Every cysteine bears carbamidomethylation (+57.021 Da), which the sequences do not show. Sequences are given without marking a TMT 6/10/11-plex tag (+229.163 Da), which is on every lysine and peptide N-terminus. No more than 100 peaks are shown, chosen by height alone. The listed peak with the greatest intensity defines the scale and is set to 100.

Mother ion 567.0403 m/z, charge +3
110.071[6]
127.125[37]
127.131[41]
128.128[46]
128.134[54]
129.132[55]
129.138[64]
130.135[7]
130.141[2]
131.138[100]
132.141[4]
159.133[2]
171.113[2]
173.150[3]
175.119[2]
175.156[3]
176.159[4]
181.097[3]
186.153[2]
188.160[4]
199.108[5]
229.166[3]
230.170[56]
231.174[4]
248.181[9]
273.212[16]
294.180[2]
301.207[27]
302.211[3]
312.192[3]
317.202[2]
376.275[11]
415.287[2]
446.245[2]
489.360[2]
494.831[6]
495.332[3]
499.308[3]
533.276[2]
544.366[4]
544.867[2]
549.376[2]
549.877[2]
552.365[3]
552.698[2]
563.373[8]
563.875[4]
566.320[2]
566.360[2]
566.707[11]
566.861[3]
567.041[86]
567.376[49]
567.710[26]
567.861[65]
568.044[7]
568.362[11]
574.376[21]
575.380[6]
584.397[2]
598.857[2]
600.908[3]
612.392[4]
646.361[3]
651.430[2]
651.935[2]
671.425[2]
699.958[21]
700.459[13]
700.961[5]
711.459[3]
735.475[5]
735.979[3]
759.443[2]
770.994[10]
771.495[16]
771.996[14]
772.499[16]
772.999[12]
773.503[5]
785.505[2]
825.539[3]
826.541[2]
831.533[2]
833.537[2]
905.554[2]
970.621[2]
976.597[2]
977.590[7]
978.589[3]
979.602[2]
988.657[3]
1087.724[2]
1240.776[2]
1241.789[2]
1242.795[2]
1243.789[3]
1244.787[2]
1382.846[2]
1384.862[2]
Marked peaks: reporter (127.125), reporter (127.131), reporter (128.128), reporter (128.134), reporter (129.132), reporter (129.138), reporter (130.135), reporter (130.141), reporter (131.138), reporter M+1 (132.141), intact tag (230.170), intact tag M+1 (231.174), a1 (273.212), int(PTI-18) (294.180), b1 (301.207), b1 M+1 (302.211), int(PTI) (312.192), y1 (376.275), y5^2 (494.831), y5^2 M+1 (495.332), b3 (499.308), y6^2 (544.366), y6^2 M+1 (544.867), b7^2 (563.373), b7^2 M+1 (563.875), precursor^3 (567.041), precursor^3 M+1 (567.376), precursor^3 M+2 (567.710), precursor^3 M+3 (568.044), y3 (574.376), y3 M+1 (575.380), a4 (584.397), y7^2 (600.908), b4 (612.392), y8^2 (651.430), y8^2 M+1 (651.935), y9^2 (699.958), y9^2 M+1 (700.459), y9^2 M+2 (700.961), b5 (711.459), int(PTIVGK) (825.539), int(PTIVGK) M+1 (826.541), y5 (988.657), y6 (1087.724)
Peptide candidates: {"APTIVGKPTK": "high, 99%"}
PTMs: only the fixed ones | Theoretical neutral mass: 1698.1012 Da | Intensity explained: 74% | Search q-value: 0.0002

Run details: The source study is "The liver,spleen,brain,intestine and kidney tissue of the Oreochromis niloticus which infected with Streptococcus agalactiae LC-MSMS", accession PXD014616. The biological source of the sample is Oreochromis niloticus niloticus. Recorded for this sample: fraction: 10. For digestion, trypsin was used. The instrument was Q Exactive, and the fragmentation method was HCD.